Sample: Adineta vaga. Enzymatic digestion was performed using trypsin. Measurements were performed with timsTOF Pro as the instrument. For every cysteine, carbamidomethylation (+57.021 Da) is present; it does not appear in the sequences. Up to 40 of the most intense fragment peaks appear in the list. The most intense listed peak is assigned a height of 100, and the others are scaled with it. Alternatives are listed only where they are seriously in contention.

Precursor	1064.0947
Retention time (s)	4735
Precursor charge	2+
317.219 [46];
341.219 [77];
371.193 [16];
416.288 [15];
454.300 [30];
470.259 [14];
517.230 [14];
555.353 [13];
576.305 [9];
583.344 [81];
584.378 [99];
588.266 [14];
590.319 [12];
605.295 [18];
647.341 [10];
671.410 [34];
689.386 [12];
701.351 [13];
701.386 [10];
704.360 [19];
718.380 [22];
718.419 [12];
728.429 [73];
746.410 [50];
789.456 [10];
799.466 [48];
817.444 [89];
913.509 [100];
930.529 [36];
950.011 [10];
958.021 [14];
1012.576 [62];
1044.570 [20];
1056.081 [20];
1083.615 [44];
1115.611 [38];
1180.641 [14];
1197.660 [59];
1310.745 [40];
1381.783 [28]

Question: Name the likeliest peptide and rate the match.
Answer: LVQIEYALNAVNAGSPAVGIK - high

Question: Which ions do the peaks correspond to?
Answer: 317.22 [y3] | 341.22 [b3] | 371.19 [internal QIE] | 416.29 [y4] | 454.30 [b4] | 470.26 [internal VQIE] | 555.35 [a5] | 583.34 [b5] | 584.38 [y6] | 671.41 [y7] | 728.43 [y8] | 746.41 [b6] | 789.46 [a7] | 799.47 [y9] | 817.44 [b7] | 913.51 [y10] | 930.53 [b8] | 958.02 [y19^2+] | 1012.58 [y11] | 1044.57 [b9] | 1083.62 [y12] | 1115.61 [b10] | 1180.64 [y13-17] | 1197.66 [y13] | 1310.75 [y14] | 1381.78 [y15]

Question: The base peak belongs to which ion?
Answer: Identity of m/z 913.509: y10 - the last 10 residues (NAGSPAVGIK), charge 1+.

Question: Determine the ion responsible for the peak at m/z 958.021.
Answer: m/z 958.021 = y19^2+; the last 19 residues (QIEYALNAVNAGSPAVGIK), charge 2+.